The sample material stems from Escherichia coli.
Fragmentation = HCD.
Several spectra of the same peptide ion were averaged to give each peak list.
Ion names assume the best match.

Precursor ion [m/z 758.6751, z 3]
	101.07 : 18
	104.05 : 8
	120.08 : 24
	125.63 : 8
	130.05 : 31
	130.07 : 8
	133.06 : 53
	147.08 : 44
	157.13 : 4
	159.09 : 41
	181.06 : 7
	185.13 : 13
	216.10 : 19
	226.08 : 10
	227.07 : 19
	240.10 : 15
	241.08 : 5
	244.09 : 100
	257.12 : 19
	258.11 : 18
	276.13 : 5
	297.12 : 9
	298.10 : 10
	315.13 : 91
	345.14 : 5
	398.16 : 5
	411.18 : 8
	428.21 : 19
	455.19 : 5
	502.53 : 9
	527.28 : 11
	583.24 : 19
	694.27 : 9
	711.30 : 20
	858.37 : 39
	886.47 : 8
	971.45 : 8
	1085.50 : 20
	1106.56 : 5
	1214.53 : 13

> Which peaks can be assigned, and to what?
| m/z | ion |
|---|---|
| 297.12 | y2 +QQ-(na) |
| 455.19 | y4 +AS |
| 583.24 | y5 +Q |
| 711.30 | y6 +Q |
| 858.37 | y7 +F |
| 971.45 | y8 +L |
| 1085.50 | y9 +N |
| 1214.53 | y10 +E |
| 244.09 | b2 +DQ |
| 315.13 | b3 +A |
| 428.21 | b4 +L |
| 527.28 | b5 +V |
| 694.27 | y6-NH3 |
| 226.08 | b2-H2O |
| 227.07 | b2-NH3 |
| 298.10 | b3-NH3 |
| 411.18 | b4-NH3 |
| 216.10 | a2 |
| 157.13 | int. AL-CO |
| 185.13 | int. AL |
| 257.12 | int. QQ |
| 276.13 | int. FQ |
| 101.07 | imm. Q |
| 104.05 | imm. M |
| 120.08 | imm. F |
| 159.09 | imm. W |

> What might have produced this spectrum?
DQALVTDMWENLFQQASQQ plus a sodium ion in place of a proton (+21.982 Da), site not determined
Est. probability: 0.99
Lower-ranked matches: n/a

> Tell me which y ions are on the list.
y2, y4, y5, y6, y7, y8, y9 and y10.